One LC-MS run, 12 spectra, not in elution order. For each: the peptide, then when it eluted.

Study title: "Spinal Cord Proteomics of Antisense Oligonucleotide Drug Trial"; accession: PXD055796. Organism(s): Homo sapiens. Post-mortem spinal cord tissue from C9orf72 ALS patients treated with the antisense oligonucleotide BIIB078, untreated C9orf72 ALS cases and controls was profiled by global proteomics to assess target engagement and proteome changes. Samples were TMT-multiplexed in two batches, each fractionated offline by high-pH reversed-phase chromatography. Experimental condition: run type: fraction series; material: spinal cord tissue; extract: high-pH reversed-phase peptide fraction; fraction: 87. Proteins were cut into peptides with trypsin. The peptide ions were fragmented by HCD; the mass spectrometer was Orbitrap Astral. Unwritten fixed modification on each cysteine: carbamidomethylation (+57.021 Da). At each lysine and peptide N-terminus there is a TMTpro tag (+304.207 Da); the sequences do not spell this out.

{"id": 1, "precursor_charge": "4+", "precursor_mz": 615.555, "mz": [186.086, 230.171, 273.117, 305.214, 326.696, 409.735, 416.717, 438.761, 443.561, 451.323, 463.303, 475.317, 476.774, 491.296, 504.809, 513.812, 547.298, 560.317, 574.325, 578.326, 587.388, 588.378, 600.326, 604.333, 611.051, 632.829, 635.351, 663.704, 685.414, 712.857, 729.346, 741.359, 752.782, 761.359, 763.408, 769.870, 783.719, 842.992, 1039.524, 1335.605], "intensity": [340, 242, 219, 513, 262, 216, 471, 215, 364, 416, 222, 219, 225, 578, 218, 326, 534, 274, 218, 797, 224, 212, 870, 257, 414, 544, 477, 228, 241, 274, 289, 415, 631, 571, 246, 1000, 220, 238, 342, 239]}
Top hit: WSGQSAGGCGNFQETHK 0.99
Peak annotations:
m/z 769.870: y(11)++
m/z 578.326: b(2)+
m/z 491.296: b(1)+
m/z 761.359: y(11)-NH3++
m/z 632.829: y(8)++
m/z 547.298: y(6)++
m/z 305.214: intact tag
m/z 635.351: b(3)+
m/z 451.323: y(1)+
m/z 741.359: y(10)++
m/z 611.051: prec-H2O++++
m/z 186.086: internal GQ
m/z 560.317: b(2)-H2O+
m/z 712.857: y(9)++
m/z 604.333: y(7)++
m/z 763.408: b(4)+
m/z 463.303: a(1)+
m/z 273.117: internal SGQ
m/z 409.735: y(4)++
m/z 588.378: y(2)+
Eluted at 2.9 min

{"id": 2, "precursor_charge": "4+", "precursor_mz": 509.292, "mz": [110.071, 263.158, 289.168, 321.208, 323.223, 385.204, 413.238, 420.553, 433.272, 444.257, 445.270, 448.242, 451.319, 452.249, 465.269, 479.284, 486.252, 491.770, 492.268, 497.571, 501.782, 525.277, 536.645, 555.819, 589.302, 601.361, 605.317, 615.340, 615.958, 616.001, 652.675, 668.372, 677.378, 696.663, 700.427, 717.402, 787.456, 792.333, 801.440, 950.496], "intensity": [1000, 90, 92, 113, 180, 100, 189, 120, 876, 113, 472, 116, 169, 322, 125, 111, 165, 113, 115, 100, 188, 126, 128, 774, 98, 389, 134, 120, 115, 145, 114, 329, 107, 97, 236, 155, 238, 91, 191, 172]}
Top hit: QPAVSHPGHRPDK 0.99
Peak annotations:
m/z 110.071: Imm-H
m/z 433.272: b(1)+
m/z 555.819: y(7)++
m/z 601.361: b(3)+
m/z 787.456: b(5)+
m/z 700.427: b(4)+
m/z 801.440: y(12)++
m/z 451.319: y(1)+
m/z 717.402: y(10)++
m/z 615.340: y(8)-H2O++
m/z 448.242: internal PGHR
m/z 677.378: b(10)-H2O++
Eluted at 1.4 min

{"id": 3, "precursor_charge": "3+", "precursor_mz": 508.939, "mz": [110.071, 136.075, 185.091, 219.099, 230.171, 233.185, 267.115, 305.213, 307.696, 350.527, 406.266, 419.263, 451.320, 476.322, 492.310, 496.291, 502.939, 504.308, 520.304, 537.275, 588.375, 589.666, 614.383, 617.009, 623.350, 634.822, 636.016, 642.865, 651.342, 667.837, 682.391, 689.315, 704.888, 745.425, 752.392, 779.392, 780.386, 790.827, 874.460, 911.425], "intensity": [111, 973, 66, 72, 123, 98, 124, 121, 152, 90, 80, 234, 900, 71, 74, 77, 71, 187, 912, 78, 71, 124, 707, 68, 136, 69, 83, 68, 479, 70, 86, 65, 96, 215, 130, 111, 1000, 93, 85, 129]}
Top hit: NTMEMYK 0.99
Peak annotations:
m/z 780.386: b(4)+
m/z 136.075: Imm-Y
m/z 520.304: b(2)+
m/z 451.320: y(1)+
m/z 614.383: y(2)+
m/z 651.342: b(3)+
m/z 419.263: b(1)+
m/z 745.425: y(3)+
m/z 307.696: y(2)++
m/z 623.350: a(3)+
m/z 752.392: a(4)+
m/z 911.425: b(5)+
m/z 305.213: intact tag
m/z 874.460: y(4)+
m/z 492.310: a(2)+
m/z 502.939: prec-H2O+++
Eluted at 4.2 min

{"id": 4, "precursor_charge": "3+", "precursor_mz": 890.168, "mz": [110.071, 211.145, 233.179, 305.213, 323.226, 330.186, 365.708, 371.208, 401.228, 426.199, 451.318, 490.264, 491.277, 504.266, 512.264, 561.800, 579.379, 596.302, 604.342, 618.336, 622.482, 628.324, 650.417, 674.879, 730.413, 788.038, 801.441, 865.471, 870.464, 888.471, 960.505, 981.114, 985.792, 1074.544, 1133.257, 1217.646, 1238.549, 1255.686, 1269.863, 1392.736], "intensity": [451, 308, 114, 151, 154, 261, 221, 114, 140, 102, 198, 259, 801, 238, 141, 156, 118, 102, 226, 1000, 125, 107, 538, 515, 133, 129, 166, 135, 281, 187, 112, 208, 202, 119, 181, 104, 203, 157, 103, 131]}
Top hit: ADPAAASHPLLLNGDATVAQK 0.99
Peak annotations:
m/z 618.336: b(10)++
m/z 491.277: b(2)+
m/z 650.417: y(3)+
m/z 674.879: b(11)++
m/z 110.071: Imm-H
m/z 211.145: internal PL
m/z 870.464: b(7)-H2O+
m/z 504.266: b(8)-H2O++
m/z 604.342: y(9)++
m/z 451.318: y(1)+
m/z 888.471: b(7)+
m/z 801.441: b(6)+
m/z 561.800: b(9)++
m/z 305.213: intact tag
m/z 865.471: b(15)-H2O++
m/z 730.413: b(5)+
m/z 579.379: y(2)+
m/z 960.505: b(17)++
m/z 1217.646: b(10)-H2O+
Eluted at 7.1 min

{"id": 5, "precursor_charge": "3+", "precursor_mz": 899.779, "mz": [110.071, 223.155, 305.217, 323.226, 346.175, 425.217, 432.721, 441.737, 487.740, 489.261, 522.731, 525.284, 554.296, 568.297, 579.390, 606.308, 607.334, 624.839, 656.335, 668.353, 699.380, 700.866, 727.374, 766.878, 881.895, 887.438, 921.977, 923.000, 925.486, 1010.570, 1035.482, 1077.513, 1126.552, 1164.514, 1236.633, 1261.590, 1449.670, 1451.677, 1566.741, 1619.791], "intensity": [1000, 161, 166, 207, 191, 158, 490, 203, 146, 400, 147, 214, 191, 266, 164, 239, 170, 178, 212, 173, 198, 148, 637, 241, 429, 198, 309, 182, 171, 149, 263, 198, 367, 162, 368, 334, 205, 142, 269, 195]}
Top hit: MYGAHLASISTPEEQDFINNR 0.99
Peak annotations:
m/z 110.071: Imm-H
m/z 727.374: b(4)+
m/z 432.721: b(5)++
m/z 489.261: b(6)++
m/z 1261.590: y(10)+
m/z 568.297: b(8)++
m/z 1035.482: y(8)+
m/z 656.335: b(3)+
m/z 1449.670: y(12)+
m/z 887.438: b(14)-H2O++
m/z 699.380: a(4)+
m/z 624.839: b(9)++
m/z 668.353: b(10)++
m/z 1164.514: y(9)+
Eluted at 8.3 min

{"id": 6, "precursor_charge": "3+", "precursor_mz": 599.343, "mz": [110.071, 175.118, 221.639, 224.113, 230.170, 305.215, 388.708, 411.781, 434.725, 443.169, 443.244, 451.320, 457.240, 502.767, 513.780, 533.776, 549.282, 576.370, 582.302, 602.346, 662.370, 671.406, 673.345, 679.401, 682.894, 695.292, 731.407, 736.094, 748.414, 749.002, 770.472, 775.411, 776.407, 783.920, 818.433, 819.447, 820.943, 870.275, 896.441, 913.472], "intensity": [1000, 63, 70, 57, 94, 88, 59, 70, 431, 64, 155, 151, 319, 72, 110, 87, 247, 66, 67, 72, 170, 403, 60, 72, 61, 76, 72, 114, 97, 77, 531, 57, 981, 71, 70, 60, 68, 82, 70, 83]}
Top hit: EDLNHLVGYK 0.99
Peak annotations:
m/z 110.071: Imm-H
m/z 776.407: b(4)+
m/z 770.472: y(4)+
m/z 671.406: y(3)+
m/z 457.240: b(5)++
m/z 549.282: b(2)+
m/z 662.370: b(3)+
m/z 451.320: y(1)+
m/z 513.780: b(6)++
m/z 748.414: a(4)+
m/z 305.215: intact tag
m/z 913.472: b(5)+
m/z 896.441: b(5)-NH3+
m/z 673.345: b(9)++
Eluted at 6.2 min

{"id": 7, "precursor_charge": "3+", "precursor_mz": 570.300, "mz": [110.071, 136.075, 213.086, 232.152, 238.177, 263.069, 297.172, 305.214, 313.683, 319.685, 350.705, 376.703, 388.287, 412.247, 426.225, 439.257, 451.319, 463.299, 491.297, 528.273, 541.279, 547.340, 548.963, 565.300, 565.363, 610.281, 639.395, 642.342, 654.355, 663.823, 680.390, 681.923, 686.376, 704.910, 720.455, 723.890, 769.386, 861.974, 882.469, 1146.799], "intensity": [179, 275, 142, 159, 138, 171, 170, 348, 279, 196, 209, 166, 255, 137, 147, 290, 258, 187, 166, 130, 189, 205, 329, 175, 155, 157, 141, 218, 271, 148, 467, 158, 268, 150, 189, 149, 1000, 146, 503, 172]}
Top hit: WYDLM(ox)DNK 0.99
Peak annotations:
m/z 769.386: b(3)+
m/z 882.469: b(4)+
m/z 680.390: y(3)+
m/z 305.214: intact tag
m/z 136.075: Imm-Y
m/z 654.355: b(2)+
m/z 451.319: y(1)+
m/z 463.299: a(1)+
m/z 491.297: b(1)+
m/z 565.363: y(2)+
m/z 528.273: y(6)++
Eluted at 7.4 min

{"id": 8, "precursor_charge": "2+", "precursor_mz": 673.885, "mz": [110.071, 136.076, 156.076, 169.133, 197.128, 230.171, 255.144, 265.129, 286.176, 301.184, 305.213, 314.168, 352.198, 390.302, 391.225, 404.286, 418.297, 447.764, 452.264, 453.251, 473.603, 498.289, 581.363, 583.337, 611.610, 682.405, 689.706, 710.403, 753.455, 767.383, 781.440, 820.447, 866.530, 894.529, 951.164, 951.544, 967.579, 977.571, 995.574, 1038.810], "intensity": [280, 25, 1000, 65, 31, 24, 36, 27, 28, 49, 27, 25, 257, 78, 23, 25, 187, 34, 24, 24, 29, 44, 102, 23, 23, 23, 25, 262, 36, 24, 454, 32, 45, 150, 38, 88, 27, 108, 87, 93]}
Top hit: LYEALTPVH 0.99
Peak annotations:
m/z 156.076: y(1)+
m/z 781.440: b(4)+
m/z 110.071: Imm-H
m/z 710.403: b(3)+
m/z 352.198: y(3)+
m/z 418.297: b(1)+
m/z 894.529: b(5)+
m/z 977.571: b(6)-H2O+
m/z 581.363: b(2)+
m/z 995.574: b(6)+
m/z 390.302: a(1)+
m/z 169.133: internal PV-CO
m/z 866.530: a(5)+
m/z 255.144: y(2)+
m/z 197.128: internal PV
m/z 286.176: internal ALT
m/z 967.579: a(6)+
m/z 305.213: intact tag
m/z 136.076: Imm-Y
m/z 314.168: internal EAL
m/z 453.251: y(4)+
m/z 682.405: a(3)+
Eluted at 8.5 min

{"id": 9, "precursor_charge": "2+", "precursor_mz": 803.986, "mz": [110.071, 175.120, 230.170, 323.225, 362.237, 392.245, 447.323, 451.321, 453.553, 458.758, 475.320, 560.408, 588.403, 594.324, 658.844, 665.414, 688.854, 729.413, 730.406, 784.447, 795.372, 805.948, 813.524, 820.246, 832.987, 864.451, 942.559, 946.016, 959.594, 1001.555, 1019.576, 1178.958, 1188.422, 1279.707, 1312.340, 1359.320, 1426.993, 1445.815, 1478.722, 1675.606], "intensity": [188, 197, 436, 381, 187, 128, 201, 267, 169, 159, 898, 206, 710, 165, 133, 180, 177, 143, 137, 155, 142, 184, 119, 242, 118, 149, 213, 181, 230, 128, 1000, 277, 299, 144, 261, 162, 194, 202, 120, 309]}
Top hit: GILPQEVDK 0.99
Peak annotations:
m/z 1019.576: y(6)+
m/z 475.320: b(2)+
m/z 588.403: b(3)+
m/z 451.321: y(1)+
m/z 942.559: b(6)+
m/z 560.408: a(3)+
m/z 447.323: a(2)+
m/z 362.237: b(1)+
m/z 665.414: y(3)+
m/z 1001.555: y(6)-H2O+
m/z 813.524: b(5)+
Eluted at 6.8 min

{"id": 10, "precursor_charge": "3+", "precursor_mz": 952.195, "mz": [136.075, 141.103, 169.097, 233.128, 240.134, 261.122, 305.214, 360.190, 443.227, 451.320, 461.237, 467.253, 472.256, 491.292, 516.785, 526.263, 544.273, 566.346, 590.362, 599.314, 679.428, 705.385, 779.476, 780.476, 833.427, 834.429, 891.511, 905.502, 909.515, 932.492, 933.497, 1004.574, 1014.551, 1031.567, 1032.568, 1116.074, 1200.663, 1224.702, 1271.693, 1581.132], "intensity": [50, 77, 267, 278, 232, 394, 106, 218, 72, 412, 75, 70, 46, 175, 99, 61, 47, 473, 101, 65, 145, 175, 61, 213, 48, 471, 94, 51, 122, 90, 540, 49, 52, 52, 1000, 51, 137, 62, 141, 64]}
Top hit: WVDEVVPAAPYVTTLETLDK 0.99
Peak annotations:
m/z 1032.568: b(6)+
m/z 933.497: b(5)+
m/z 566.346: y(2)+
m/z 834.429: b(4)+
m/z 451.320: y(1)+
m/z 261.122: internal PY
m/z 233.128: internal PY-CO
m/z 169.097: internal PA
m/z 240.134: internal PAA
m/z 360.190: internal PYV
m/z 780.476: y(4)+
m/z 705.385: b(3)+
m/z 491.292: b(1)+
m/z 679.428: y(3)+
m/z 1271.693: b(9)+
m/z 1200.663: b(8)+
m/z 909.515: y(5)+
m/z 305.214: intact tag
m/z 590.362: b(2)+
m/z 891.511: y(5)-H2O+
m/z 141.103: internal PA-CO
m/z 461.237: internal PYVT
m/z 599.314: internal PAAPYV
m/z 1224.702: y(8)+
m/z 1014.551: b(6)-H2O+
m/z 905.502: a(5)+
m/z 136.075: Imm-Y
m/z 1004.574: a(6)+
Eluted at 15.3 min

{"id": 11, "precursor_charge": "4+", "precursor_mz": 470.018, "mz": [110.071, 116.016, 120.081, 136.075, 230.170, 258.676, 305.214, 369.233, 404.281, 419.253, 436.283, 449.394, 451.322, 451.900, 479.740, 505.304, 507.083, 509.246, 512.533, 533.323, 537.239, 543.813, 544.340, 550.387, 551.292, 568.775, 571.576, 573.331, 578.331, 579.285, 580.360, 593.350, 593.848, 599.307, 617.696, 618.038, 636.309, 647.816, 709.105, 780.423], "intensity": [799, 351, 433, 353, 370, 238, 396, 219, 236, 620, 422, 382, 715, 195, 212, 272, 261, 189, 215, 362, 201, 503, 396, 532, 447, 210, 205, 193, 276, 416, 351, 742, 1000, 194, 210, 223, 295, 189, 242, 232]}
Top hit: NCLVGENHVVK 0.99
Peak annotations:
m/z 593.848: y(8)++ 13C
m/z 110.071: Imm-H
m/z 593.350: y(8)++
m/z 451.322: y(1)+
m/z 419.253: b(1)+
m/z 550.387: y(2)+
m/z 543.813: y(7)++
m/z 551.292: a(2)+
m/z 579.285: b(2)+
m/z 305.214: intact tag
Eluted at 3.0 min

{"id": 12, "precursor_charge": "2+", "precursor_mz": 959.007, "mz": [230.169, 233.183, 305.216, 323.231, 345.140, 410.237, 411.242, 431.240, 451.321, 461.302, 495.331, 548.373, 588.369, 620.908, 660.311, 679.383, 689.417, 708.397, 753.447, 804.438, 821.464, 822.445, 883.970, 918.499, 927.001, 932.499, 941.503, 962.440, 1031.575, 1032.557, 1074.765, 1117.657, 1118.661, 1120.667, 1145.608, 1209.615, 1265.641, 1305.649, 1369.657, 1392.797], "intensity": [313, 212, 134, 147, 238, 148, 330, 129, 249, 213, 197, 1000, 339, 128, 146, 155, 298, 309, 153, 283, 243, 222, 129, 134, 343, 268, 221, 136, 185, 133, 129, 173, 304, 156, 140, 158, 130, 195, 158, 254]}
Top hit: M(ox)TVTDQVNCPK 0.99
Peak annotations:
m/z 548.373: y(2)+
m/z 588.369: b(3)-CH4SO+
m/z 708.397: y(3)+
m/z 689.417: b(4)-CH4SO+
m/z 804.438: y(4)-H2O+
m/z 932.499: b(6)-CH4SO+
m/z 451.321: y(1)+
m/z 345.140: internal TDQ
m/z 822.445: y(4)+
m/z 1305.649: b(9)-CH4SO+
m/z 1031.575: b(7)-CH4SO+
m/z 1369.657: b(9)+
m/z 1209.615: b(8)+
m/z 1145.608: b(8)-CH4SO+
m/z 305.216: intact tag
m/z 1032.557: y(6)-NH3+
m/z 1265.641: y(8)+
Eluted at 2.7 min